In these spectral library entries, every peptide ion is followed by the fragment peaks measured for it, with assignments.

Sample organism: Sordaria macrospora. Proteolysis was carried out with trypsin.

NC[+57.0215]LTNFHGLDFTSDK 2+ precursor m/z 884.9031
129.102(132)[y1-18] 130.086(105)[y1-17] 132.077(302) 147.113(204)[y1] 184.072(42)
247.087(94)[a2] 258.055(81)[b2-17] 262.141(225)[y2] 275.081(883)[b2] 279.146(73)
280.130(45) 297.156(218) 349.172(325)[y3] 388.165(369)[b3] 423.199(53)[int. HGLD]
450.220(233)[y4] 471.201(106)[b4-18] 472.181(38)[b4-17] 489.214(118)[b4] 510.242(57)[y9^2+]
570.268(65) 585.245(38)[b5-18] 597.289(407)[y5] 603.259(63)[b5] 691.325(103)[y12^2+]
712.315(227)[y6] 733.305(78)[b6-17] 747.870(108)[y13^2+] 750.325(157)[b6] 785.359(75)
825.403(157)[y7] 827.883(140)[y14^2+] 859.392(134)[a7] 864.416(62)[y8-18] 867.387(91)
867.876(84) 870.362(79)[b7-17] 873.376(84) 875.897(164)[precursor-18^2+] 876.389(362)[precursor-17^2+]
882.424(999)[y8] 887.382(201)[b7] 944.401(69)[b8] 1001.459(111)[y9-18] 1019.479(832)[y9]
1020.469(89) 1029.484(69) 1057.490(124)[b9] 1155.494(76)[b10-17] 1166.551(392)[y10]
1172.525(309)[b10] 1235.523(79) 1262.591(57)[y11-18] 1263.577(41)[y11-17] 1280.591(491)[y11]
1319.583(117)[b11] 1363.634(111)[y12-18] 1364.607(62)[y12-17] 1381.636(766)[y12] 1402.621(44)[b12-18]
1420.614(63)[b12] 1494.720(291)[y13] 1622.685(133)[b14] 1664.742(109)
How sure: 99%